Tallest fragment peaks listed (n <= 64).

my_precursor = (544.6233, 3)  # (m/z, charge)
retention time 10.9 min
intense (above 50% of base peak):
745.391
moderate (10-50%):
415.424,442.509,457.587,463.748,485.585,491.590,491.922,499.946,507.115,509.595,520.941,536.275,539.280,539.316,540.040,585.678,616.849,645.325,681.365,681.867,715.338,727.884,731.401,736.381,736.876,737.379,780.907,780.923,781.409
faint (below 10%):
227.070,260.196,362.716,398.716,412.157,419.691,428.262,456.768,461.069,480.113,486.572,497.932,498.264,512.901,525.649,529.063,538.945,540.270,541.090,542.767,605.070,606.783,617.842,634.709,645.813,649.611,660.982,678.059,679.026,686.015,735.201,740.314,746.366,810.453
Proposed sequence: AAQEDLEKTKEELK - 90%
Elemental formula: C69H118N18O27
Calculated mass: 1630.8414 Da
Matched intensity: 40%
Taxon: Mus musculus
Order taken from the database: D5-E12, L13-K14
Ion assignments: y2 = 260.196, y10^2+ = 616.849, y11^2+ = 681.365, y12^2+ = 745.391, y13^2+ = 780.907, y13^3+ = 520.941, y12-H2O^2+ = 736.381, y12-NH3^2+ = 736.876, b7-NH3 = 740.314, p-NH3^3+ = 538.945, p-NH3^3+ isotope = 539.280, y11^2+ isotope = 681.867, y12-NH3^2+ isotope = 737.379, y13^2+ isotope = 781.409

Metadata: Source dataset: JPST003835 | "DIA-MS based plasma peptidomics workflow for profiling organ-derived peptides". The analysed material came from Mus musculus. The workflow contained no protease digestion step. The instrument was timsTOF HT.